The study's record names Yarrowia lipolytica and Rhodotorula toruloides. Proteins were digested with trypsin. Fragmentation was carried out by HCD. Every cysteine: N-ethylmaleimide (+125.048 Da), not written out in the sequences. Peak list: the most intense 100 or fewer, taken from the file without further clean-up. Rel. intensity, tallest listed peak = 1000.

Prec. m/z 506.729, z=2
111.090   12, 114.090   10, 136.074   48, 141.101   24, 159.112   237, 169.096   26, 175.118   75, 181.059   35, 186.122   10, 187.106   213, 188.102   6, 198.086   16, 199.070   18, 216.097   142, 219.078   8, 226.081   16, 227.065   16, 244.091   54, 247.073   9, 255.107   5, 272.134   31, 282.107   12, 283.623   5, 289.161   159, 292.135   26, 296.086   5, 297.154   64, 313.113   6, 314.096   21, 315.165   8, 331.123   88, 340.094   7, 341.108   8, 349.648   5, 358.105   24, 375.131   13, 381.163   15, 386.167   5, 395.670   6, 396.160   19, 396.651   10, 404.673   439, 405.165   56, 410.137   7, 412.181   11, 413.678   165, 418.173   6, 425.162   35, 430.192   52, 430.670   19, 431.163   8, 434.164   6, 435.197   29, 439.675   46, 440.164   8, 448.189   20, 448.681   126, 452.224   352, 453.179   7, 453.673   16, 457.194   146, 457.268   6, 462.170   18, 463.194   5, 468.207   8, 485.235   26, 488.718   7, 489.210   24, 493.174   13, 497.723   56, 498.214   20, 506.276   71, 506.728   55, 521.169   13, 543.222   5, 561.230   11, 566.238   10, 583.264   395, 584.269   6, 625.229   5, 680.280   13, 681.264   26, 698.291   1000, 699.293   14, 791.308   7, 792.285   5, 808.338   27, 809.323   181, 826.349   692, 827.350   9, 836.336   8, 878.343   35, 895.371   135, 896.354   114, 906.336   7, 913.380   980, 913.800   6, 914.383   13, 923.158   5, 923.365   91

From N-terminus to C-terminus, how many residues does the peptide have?
Residue count: 8.

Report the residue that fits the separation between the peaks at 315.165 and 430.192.
Between the peaks lies a gap of 115.027, matching aspartate (D), for which the residue mass is 115.027.

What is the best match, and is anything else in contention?
VSQDMYNR, very strong

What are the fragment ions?
Y immonium	136.074
a2	159.112
b2-H2O	169.096
y1	175.118
b2	187.106
internal-SQ-CO	188.102
internal-SQ-H2O	198.086
internal-SQ	216.097
internal-DM-CO	219.078
internal-QD	244.091
internal-DM	247.073
y2-NH3	272.134
y4-NH3++	283.623
y2	289.161
y4++	292.135
b3-H2O	297.154
internal-SQD-H2O	313.113
b3	315.165
internal-SQD	331.123
y5++	349.648
internal-QDM	375.131
y6-H2O++	404.673
y6-NH3++	405.165
internal-DMY	410.137
b4-H2O	412.181
y6++	413.678
b4	430.192
y3-NH3	435.197
y7-H2O++	448.189
y7-NH3++	448.681
y3	452.224
y7++	457.194
precursor-H2O++	497.723
precursor-NH3++	498.214
precursor++	506.728
b5-H2O	543.222
b5	561.230
y4-NH3	566.238
y4	583.264
y4 isotope	584.269
y5-H2O	680.280
y5-NH3	681.264
y5	698.291
y5 isotope	699.293
y6-H2O	808.338
y6-NH3	809.323
y6	826.349
y6 isotope	827.350
y7-H2O	895.371
y7-NH3	896.354
y7	913.380
y7 isotope	914.383

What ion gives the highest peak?
The ion y5 accounts for m/z 698.291: the last 5 residues (DMYNR), charge 1+.

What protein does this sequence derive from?
5-methyltetrahydropteroyltriglutamate--homocysteine S-methyltransferase (Rt10032_c10g4171, A0A511KL18, Rhodotorula toruloides), residues 410 to 417 (shared; other genes: 2).

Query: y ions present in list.
y1, y2, y3, y4, y5, y6 and y7.

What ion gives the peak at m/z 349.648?
The annotation at m/z 349.648 is y5++, which stands for the last 5 residues (DMYNR), charge 2+.